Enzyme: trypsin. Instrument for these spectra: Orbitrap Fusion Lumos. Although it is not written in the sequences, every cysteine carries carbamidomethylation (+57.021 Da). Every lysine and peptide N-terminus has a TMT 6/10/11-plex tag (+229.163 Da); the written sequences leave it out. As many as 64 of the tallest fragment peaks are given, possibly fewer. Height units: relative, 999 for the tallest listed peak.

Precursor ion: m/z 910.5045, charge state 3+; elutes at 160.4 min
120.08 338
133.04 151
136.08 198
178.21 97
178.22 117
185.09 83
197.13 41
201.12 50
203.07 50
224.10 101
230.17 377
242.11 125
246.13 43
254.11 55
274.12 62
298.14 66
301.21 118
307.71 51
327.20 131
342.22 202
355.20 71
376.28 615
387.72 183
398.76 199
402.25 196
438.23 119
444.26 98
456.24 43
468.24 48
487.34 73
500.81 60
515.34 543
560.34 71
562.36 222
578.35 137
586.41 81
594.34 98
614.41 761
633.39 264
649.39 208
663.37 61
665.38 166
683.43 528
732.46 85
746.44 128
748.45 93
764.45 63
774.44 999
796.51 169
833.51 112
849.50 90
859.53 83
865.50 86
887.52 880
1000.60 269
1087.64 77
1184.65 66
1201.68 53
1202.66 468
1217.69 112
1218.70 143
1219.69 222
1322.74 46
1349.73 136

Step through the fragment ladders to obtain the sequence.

The neutral mass of the precursor (m/z 910.5045, 3+) is 2728.492 Da.

The y series goes from the C-terminus, and its starting value is water plus a proton (19.018):
y1 376.28: +357.26 = K(+229.16)
y2 562.36: +186.08 = W
y3 633.39: +71.03 = A
y4 732.46: +99.07 = V
y5 833.51: +101.05 = T
From the last y ion to the intact peptide (MH+): 1895.99 = a gap, not read here

The b ions, taken from the N-terminus, build up from a proton (1.007):
b1 301.21: +300.20 = A with the terminal +229.16
b2 402.25: +101.04 = T
b3 515.34: +113.09 = L/I
b4 614.41: +99.07 = V
b5 774.44: +160.03 = C(+57.02)
b6 887.52: +113.08 = L/I
b7 1000.60: +113.08 = L/I
b8 1087.64: +87.04 = S
b9 1202.66: +115.02 = D
b10 1349.73: +147.07 = F

Across the two ladders, b 1349.73 to the complement of y 833.51: 547.27 = a gap, not read here

Result: ATLVCLLSDF[547.27 Da]TVAWK, incomplete where a mass is shown. Leu and Ile weigh the same, so both are written L.

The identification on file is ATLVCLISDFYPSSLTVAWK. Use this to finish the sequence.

547.27 = YPSSL (calculated 547.264)
Total: 2728.492 Da calculated, 2728.492 Da from the precursor.

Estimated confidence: very high
Marked peaks:
774.44 b5
887.52 b6
614.41 b4
376.28 y1
515.34 b3
1202.66 b9
230.17 tag ion
120.08 immonium F
1000.60 b7
633.39 y3
562.36 y2
136.08 immonium Y
402.25 b2
133.04 immonium C(cam)
1349.73 b10
746.44 a5
301.21 b1
833.51 y5
732.46 y4
859.53 a6
185.09 internal-PS
586.41 a4
1087.64 b8
487.34 a3
1184.65 b9-H2O
274.12 internal-CL
203.07 internal-SD
201.12 internal-IS
246.13 internal-CL-CO